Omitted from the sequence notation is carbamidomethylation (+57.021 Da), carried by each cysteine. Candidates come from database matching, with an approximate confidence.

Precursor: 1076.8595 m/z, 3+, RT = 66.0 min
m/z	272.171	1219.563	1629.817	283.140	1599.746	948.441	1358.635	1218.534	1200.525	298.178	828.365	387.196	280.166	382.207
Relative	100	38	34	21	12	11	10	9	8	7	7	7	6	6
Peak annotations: 272.171 -> y2, 387.196 -> y3, 948.441 -> y8, 1219.563 -> y11, 1629.817 -> y15, 1218.534 -> b12, 1599.746 -> b16, 1200.525 -> b12-H2O, 280.166 -> internal PSL-H2O, 283.140 -> internal PAN, 298.178 -> internal PSL, 382.207 -> internal PANV
Candidate sequences:
* TTPSNTGITESEPANVPSLIGDVADDLFDPR, 60%
Neutral mass: 3227.557 Da

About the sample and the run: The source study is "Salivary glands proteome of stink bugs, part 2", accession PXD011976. Organism of origin: Nezara viridula. Recorded for this sample: material: salivary glands; sex and stage: mature female; extract: soluble protein extract, trypsin digest. Digestion was done with trypsin. The peptides were measured on Q Exactive Plus.